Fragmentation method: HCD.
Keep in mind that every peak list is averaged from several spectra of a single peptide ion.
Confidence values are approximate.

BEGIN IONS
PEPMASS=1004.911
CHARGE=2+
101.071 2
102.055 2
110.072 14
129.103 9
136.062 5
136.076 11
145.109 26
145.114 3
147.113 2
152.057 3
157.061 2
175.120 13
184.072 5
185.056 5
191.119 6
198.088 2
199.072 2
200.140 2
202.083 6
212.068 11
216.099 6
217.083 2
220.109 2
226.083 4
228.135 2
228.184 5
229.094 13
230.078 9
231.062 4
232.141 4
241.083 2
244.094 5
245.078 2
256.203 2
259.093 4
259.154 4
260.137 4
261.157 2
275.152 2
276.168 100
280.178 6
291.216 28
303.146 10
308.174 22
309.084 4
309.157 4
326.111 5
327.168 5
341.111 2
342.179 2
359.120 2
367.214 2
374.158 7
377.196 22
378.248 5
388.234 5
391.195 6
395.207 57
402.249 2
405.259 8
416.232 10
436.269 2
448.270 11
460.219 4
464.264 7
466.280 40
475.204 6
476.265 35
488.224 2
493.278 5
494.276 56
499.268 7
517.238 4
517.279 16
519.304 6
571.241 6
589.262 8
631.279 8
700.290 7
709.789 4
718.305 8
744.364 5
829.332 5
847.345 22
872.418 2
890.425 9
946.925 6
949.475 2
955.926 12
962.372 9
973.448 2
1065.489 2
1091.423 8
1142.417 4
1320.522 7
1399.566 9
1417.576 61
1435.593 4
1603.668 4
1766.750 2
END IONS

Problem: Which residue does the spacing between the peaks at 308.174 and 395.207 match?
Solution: Gap 87.033: serine (S), residue mass 87.032.

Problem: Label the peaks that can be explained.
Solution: y1 +R at 175.120, y2 +T at 276.168, y3 +D at 391.195, b1 +(+144.10)-Y at 308.174, b2 +S at 395.207, b3 +V at 494.276, b7 at 949.475, y4-H3PO4 at 460.219, y5-H3PO4 at 589.262, y6-H3PO4 at 718.305, y7-H3PO4 at 847.345, y8-H3PO4 at 962.372, y9-H3PO4 at 1091.423, y11-H3PO4 at 1320.522, y12-H3PO4 at 1417.576, y14-H3PO4 at 1603.668, b2-H2O at 377.196, b3-H2O at 476.265, a1 at 280.178, a2 at 367.214, a3 at 466.280, prec-H3PO4++ at 955.926, int DT-H2O at 199.072, int DT at 217.083, int EE-H2O at 241.083, int ED at 245.078, int EE at 259.093, int PTQ-H2O at 309.157, int PTQ at 327.168, int PTQED at 571.241, int PTQEDE at 700.290, Q immonium at 101.071, E immonium at 102.055, Y immonium at 136.076, cleaved tag at 145.109

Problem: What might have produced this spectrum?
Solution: (+144.10)-YSVPTQEDEEES(+79.97)DTR
Confidence: 99%
Alternative assignments: -

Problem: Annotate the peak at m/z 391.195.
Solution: The annotation at m/z 391.195 is y3, which stands for the last 3 residues (DTR), charge 1+.

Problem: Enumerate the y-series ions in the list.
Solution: y1, y2 and y3.

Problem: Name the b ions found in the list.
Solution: b1, b2, b3 and b7.